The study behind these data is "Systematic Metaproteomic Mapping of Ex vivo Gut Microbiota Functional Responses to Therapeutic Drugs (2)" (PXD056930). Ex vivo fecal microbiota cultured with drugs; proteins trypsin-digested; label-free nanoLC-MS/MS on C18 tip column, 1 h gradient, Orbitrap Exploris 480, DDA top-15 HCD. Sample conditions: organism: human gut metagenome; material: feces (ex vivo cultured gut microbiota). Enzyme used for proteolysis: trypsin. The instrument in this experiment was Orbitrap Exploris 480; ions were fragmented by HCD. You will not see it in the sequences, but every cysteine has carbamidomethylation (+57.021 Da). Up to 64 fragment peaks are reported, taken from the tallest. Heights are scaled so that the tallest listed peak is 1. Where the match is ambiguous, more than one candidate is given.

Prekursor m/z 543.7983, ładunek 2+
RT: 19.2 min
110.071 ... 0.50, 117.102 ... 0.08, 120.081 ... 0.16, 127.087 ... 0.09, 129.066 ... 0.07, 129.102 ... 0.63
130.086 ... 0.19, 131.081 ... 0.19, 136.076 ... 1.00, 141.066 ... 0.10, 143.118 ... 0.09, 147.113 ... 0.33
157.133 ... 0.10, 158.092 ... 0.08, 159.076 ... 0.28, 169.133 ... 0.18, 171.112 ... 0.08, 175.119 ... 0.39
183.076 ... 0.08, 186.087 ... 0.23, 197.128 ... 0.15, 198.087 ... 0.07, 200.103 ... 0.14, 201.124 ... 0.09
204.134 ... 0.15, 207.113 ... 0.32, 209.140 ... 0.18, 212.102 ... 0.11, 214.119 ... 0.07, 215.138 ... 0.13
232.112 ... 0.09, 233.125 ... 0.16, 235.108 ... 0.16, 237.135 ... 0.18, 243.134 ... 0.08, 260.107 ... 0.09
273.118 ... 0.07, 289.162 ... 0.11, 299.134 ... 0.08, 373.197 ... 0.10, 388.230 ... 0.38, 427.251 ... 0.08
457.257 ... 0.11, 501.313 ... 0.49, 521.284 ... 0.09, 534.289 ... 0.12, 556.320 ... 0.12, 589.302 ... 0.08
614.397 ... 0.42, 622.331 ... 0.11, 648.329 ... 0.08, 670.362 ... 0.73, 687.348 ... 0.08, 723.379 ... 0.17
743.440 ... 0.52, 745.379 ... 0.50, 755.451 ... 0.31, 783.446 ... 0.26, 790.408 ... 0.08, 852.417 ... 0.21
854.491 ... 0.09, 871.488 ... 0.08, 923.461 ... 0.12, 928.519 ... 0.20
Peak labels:
175.119 y1 +R
289.162 y2 +N
388.230 y3 +V
501.313 y4 +I
614.397 y5 +L
743.440 y6 +E
928.519 y8 +GQ
159.076 b2 +AS
158.092 y1-NH3
427.251 y7-H2O++
141.066 b2-H2O
198.087 b3-H2O
131.081 a2
273.118 internal SGQ
Best candidate: ASGQELIVNR
Estimated confidence: confident, 99%
Formula: C45H79N15O16; Theoretical neutral mass: 1085.5829 Da; Precursor error: -0.8 ppm; Explained intensity: 26%; Measured neutral mass: 1085.582 Da; Specificity: one end was not made by the enzyme; Order taken from the database: A1-S2, G3-Q4